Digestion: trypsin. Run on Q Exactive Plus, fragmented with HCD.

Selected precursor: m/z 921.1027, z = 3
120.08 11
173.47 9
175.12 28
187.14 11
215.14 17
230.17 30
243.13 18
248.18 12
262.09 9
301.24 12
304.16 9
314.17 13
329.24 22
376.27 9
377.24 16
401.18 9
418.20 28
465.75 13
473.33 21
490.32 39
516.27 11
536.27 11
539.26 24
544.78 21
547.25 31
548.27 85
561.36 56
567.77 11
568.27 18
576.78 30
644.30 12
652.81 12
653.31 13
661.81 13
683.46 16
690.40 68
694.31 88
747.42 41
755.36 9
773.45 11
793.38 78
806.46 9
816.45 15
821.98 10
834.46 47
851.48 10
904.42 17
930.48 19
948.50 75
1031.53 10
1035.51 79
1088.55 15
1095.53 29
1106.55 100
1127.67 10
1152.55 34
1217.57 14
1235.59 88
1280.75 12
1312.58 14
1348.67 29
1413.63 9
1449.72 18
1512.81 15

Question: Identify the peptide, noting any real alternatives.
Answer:
1. (tmt)-FIAEGSNM(ox)GC(cam)TLEAIEVFENER [99%]

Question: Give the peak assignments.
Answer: 120.08 imm F | 175.12 y1+ | 187.14 internal TL-CO | 215.14 internal TL | 230.17 whole tag | 243.13 internal LE | 262.09 internal NM(ox) | 304.16 y2+ | 314.17 internal IAE | 377.24 b1+ | 401.18 y3-NH3+ | 418.20 y3+ | 490.32 b2+ | 547.25 y4+ | 561.36 b3+ | 690.40 b4+ | 694.31 y5+ | 747.42 b5+ | 793.38 y6+ | 806.46 a6+ | 816.45 b6-H2O+ | 834.46 b6+ | 904.42 y7-H2O+ | 930.48 b7-H2O+ | 948.50 b7+ | 1031.53 b8-CH4SO+ | 1035.51 y8+ | 1088.55 b9-CH4SO+ | 1095.53 b8+ | 1106.55 y9+ | 1152.55 b9+ | 1217.57 y10-H2O+ | 1235.59 y10+ | 1312.58 b10+ | 1348.67 y11+ | 1413.63 b11+ | 1449.72 y12+

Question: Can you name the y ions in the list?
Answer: y1, y2, y3, y4, y5, y6, y8, y9, y10, y11 and y12.